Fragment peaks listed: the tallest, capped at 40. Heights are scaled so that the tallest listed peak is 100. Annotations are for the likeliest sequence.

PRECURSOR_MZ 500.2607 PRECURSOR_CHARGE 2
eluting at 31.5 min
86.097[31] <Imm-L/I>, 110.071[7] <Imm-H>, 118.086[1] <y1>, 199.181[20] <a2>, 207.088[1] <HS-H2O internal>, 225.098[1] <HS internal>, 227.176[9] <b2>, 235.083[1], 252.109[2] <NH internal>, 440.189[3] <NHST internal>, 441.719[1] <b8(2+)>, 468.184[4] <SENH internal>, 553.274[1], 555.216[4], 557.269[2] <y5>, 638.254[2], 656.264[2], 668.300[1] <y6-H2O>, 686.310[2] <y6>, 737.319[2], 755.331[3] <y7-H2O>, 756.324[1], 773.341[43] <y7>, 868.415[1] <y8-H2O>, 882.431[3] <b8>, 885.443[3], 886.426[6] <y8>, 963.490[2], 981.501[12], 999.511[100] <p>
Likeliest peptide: LLSENHSTV
Confidence: 0.99
Theoretical neutral mass: 998.5033 Da
Precursor error: +3.6 ppm
Cleavages seen: 5 of 8
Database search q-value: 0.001
Protein: Meiosis-specific with OB domain-containing protein (MEIOB, Q8N635)
Observed mass: 998.507 Da

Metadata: The sample was sourced from Homo sapiens. Experimental condition: run type: fraction series; strain: SK-N-MC expressing HLA-A*02:01; material: cells; health: Ewing sarcoma; treatment: untreated; extract: HLA class I peptides (bb7.2 immunoprecipitation); fraction: 2. No enzymatic digestion preceded the measurement of these peptides. Data were collected on Orbitrap Fusion.